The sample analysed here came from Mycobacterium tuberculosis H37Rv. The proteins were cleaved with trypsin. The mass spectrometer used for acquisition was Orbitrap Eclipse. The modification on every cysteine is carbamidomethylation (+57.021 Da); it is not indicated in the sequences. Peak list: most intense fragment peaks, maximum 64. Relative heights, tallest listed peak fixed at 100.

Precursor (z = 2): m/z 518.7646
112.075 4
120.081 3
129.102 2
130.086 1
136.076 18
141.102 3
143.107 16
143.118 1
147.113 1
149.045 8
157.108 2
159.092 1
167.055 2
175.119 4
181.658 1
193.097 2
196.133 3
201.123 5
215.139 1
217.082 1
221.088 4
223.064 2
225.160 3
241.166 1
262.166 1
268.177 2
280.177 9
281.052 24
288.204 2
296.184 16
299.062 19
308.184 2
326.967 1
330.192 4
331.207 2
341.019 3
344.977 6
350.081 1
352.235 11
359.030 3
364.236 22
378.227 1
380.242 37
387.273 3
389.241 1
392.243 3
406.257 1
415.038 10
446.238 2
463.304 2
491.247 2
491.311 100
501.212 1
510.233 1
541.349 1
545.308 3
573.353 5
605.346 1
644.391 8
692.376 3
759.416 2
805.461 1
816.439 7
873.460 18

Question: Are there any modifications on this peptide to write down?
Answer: The answer is no.

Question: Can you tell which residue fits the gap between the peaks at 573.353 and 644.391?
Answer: The spacing of 71.038 matches alanine (A), whose residue mass is 71.037.

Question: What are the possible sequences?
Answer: YGGDAWVIR (0.99)

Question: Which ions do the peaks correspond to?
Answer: 175.119 = y1, 288.204 = y2, 387.273 = y3, 573.353 = y4, 644.391 = y5, 759.416 = y6, 816.439 = y7, 873.460 = y8, 157.108 = y1-18, 193.097 = a2, 136.076 = Y immonium, 159.092 = W immonium

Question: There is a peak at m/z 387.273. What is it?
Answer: m/z 387.273: y3, the last 3 residues (VIR), charge 1+.